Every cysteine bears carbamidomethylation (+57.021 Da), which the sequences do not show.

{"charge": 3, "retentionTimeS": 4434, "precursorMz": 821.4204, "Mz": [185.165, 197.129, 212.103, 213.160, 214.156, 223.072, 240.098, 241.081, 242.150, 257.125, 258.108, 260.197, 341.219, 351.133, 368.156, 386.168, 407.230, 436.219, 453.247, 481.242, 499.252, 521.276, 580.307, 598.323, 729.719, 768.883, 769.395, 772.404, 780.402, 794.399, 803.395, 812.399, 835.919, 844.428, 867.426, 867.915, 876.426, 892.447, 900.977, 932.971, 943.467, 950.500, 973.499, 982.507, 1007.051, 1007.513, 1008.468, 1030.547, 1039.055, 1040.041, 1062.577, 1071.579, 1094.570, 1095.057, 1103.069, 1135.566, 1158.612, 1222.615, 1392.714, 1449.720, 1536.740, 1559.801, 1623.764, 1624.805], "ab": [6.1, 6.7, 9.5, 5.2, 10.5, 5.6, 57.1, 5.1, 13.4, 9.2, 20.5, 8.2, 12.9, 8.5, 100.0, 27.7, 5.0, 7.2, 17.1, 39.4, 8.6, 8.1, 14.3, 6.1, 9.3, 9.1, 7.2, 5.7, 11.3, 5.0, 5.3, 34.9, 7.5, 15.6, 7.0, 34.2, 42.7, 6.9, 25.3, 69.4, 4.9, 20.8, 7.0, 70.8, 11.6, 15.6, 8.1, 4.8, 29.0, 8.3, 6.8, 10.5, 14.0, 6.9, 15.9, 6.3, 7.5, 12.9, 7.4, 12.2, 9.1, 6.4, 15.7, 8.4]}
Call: EQQIVIQSSGGLSKDEIENM[Oxidation]IK, 0.99
Precursor error: +1.0 ppm
Share of listed intensity explained: 81%
Bond coverage: 15 of 21
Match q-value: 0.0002
Identified fragments:
- 368.156: b3-H2O
- 982.507: y18(2+)
- 932.971: y17(2+)
- 240.098: b2-H2O
- 876.426: y16(2+)
- 481.242: b4-H2O
- 812.399: y15(2+)
- 867.915: y16-NH3(2+)
- 1039.055: y19(2+)
- 386.168: b3
- 900.977: y17-CH4SO(2+)
- 950.500: y18-CH4SO(2+)
- 258.108: b2
- 1103.069: y20(2+)
- 844.428: y16-CH4SO(2+)
- 580.307: b5-H2O
- 1094.570: y20-NH3(2+)
- 242.150: internal-QI
- 1222.615: y10
- 341.219: internal-QIV
- 1449.720: y13
- 1007.051: y19-CH4SO(2+)
- 780.402: y15-CH4SO(2+)
- 214.156: internal-QI-CO
- 257.125: internal-QQ
- 768.883: y14(2+)
- 499.252: b4
- 260.197: y2
- 521.276: y4
- 1392.714: y12
- 867.426: y16-H2O(2+)
- 973.499: y18-H2O(2+)
- 892.447: y7
- 1559.801: y15-CH4SO
- 1135.566: y9
- 185.165: internal-IV-CO
- 598.323: b5
- 803.395: y15-H2O(2+)
- 213.160: internal-IV
- 241.081: b2-NH3
- 407.230: y3

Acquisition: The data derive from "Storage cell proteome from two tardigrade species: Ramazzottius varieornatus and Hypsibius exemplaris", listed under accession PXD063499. The study's record names Ramazzottius varieornatus and Hypsibius exemplaris. Experimental condition: material: storage cells; treatment: starved 48 h. Digestion: trypsin. Instrument used: Orbitrap Exploris 480. Fragmentation used: HCD.